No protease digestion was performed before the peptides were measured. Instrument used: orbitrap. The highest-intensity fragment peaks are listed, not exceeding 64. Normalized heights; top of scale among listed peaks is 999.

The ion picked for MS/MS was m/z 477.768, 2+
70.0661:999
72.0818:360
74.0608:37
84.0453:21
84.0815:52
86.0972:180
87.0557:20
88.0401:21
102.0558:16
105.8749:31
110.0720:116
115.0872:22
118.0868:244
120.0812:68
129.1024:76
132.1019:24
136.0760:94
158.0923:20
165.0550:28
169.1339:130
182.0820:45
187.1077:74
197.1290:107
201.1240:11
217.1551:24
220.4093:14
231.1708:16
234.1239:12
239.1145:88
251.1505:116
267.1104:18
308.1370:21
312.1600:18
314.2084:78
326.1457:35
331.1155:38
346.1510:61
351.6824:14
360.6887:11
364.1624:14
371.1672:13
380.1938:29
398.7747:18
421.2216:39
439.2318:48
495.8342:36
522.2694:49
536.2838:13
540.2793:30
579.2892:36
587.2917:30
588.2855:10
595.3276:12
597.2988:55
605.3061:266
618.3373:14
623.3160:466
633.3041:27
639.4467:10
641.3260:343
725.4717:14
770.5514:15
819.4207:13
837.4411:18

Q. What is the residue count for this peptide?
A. The peptide is 9 residues long.

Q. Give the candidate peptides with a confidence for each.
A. THSLTTPVV
Confidence in the match: 99%

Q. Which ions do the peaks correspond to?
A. 70.0661 = P immonium; 72.0818 = V immonium; 74.0608 = a1; 86.0972 = L/I immonium; 110.0720 = H immonium; 118.0868 = y1; 169.1339 = internal PV-CO; 197.1290 = internal PV; 201.1240 = internal SL; 217.1551 = y2; 239.1145 = b2; 308.1370 = b3-H2O; 312.1600 = b6-H2O++; 314.2084 = y3; 326.1457 = b3; 360.6887 = b7-H2O++; 421.2216 = b4-H2O; 439.2318 = b4; 522.2694 = b5-H2O; 540.2793 = b5; 623.3160 = b6-H2O; 641.3260 = b6; 837.4411 = b8

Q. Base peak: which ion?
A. The ion at m/z 70.0661 is P immonium, corresponding to the immonium ion of proline.

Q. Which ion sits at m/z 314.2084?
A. It is y3 at m/z 314.2084: the last 3 residues (PVV), charge 1+.